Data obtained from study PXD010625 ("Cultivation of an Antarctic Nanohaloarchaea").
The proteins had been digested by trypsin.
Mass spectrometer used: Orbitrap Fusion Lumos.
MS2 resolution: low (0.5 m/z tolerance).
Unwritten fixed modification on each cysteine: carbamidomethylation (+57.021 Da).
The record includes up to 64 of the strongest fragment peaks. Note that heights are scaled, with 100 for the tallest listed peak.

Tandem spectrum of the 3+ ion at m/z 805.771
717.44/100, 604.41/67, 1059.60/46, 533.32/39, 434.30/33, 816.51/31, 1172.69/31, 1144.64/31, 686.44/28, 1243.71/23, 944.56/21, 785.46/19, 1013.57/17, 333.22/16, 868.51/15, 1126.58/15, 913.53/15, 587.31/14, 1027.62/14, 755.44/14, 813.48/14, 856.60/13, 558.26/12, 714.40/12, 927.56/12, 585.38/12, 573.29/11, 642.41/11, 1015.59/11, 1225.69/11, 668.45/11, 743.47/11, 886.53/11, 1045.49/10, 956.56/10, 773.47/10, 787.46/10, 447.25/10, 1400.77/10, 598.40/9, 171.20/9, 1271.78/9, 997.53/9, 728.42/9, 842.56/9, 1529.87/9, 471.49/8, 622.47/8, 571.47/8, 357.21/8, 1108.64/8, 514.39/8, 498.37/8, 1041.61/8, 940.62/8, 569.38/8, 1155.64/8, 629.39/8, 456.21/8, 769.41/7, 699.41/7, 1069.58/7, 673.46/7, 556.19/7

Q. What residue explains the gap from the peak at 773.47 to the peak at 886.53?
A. The gap comes to 113.06. The residue that fits is leucine or isoleucine (L/I), residue mass 113.08.

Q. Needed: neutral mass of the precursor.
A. 2414.291 Da, found by subtracting 1.00728 from the m/z and multiplying the difference by 3.

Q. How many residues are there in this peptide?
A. A total of 23 residues.

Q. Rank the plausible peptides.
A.
- VVDTTGLSIEEVLDQVLAVTGRT [0.99]

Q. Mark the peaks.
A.
ion	m/z
a2+	171.20
y3+	333.22
y4+	434.30
b5-H2O+	498.37
y5+	533.32
b6-NH3+	556.19
b6+	573.29
y6-NH3+ or y11++	587.31
y6+	604.41
b12++	622.47
b7-H2O+	668.45
b7+	686.44
y7-H2O+	699.41
y7+	717.44
b8-H2O+	755.44
b8+	773.47
y8+	816.51
y16-H2O++	856.60
b9-H2O+	868.51
b9+	886.53
y9-NH3+	927.56
y9+	944.56
b10-H2O+	997.53
b10+	1015.59
y10-H2O+	1041.61
y10+	1059.60
b11-H2O+	1126.58
b11+	1144.64
y11-NH3+	1155.64
y11+	1172.69
b12-H2O+	1225.69
b12+	1243.71
y12+	1271.78
y13+	1400.77
y14+	1529.87

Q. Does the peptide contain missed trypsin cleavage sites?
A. 1, located after R22.